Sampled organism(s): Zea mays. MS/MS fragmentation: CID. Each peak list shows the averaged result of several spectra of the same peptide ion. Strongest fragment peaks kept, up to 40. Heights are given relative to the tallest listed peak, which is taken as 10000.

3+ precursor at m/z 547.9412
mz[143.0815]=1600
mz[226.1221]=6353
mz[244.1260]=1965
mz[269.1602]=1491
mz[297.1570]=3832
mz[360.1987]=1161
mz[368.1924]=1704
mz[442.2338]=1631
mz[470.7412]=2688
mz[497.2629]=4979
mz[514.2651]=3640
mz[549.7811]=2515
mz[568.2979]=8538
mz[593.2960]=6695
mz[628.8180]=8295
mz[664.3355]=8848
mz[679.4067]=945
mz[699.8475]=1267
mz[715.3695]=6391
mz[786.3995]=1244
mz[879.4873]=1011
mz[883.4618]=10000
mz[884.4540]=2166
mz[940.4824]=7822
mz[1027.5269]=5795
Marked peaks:
- y3 +NAR, 360.1987
- y4 +H, 497.2629
- y5 +A, 568.2979
- y6 +F, 715.3695
- y7 +A, 786.3995
- y8 +P, 883.4618
- y8^2+, 442.2338
- y9 +G, 940.4824
- y9^2+, 470.7412
- y10 +S, 1027.5269
- y10^2+, 514.2651
- y11^2+ +A, 549.7811
- y12^2+ +S, 593.2960
- y13^2+ +A, 628.8180
- y14^2+ +A, 664.3355
- y15^2+ +A, 699.8475
- b2 +AA, 143.0815
- b3 +T, 244.1260
- b3-H2O, 226.1221
- b4-H2O, 297.1570
- b5-H2O, 368.1924
- y8 isotope, 884.4540
Peptide candidates:
1. AATAAASASGPAFAHNAR - 0.99
PTMs: none; Backbone bonds with an ion: 14 of 17